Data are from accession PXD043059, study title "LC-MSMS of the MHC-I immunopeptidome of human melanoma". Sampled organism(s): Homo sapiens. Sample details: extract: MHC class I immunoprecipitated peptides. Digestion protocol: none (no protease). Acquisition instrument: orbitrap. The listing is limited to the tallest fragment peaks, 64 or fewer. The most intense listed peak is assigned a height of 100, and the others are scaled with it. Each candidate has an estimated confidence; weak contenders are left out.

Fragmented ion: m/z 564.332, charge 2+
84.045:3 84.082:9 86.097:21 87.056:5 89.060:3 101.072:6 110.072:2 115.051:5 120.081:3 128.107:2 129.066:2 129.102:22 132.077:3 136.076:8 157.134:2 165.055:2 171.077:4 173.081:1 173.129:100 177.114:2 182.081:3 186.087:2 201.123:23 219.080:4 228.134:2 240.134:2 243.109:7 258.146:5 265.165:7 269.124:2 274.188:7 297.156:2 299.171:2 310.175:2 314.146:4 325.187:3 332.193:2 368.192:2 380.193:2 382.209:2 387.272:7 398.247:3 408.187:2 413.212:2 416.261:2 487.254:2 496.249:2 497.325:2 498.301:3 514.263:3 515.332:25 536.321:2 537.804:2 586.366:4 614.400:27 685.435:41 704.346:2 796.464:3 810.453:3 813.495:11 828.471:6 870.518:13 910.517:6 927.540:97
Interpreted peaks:
- 274.188: y2
- 387.272: y3
- 515.332: y4
- 614.400: y5
- 685.435: y6
- 813.495: y7
- 870.518: y8
- 927.540: y9
- 201.123: b2
- 258.146: b3
- 514.263: b6
- 498.301: y4-NH3
- 796.464: y7-NH3
- 910.517: y9-NH3
- 240.134: b3-H2O
- 297.156: b4-H2O
- 496.249: b6-H2O
- 173.129: a2
- 87.056: int(GG-CO)
- 115.051: int(GG)
- 186.087: int(GQ)
- 228.134: int(VQ)
- 243.109: int(GGQ)
- 299.171: int(QAV)
- 314.146: int(GGQA)
- 84.045: imm(Q-NH3)
- 86.097: imm(L/I)
- 101.072: imm(Q)
Interpretation: SLGGQAVQIRV (confident, 99%)
Molecular formula: C48H86N16O15
Explained intensity: 77%
Cleavages seen: 8 of 10
Source protein: Scinderin (SCIN, Q9Y6U3)
Protein positions: 463-473
Protein's organism: Homo sapiens
Observed mass: 1126.649 Da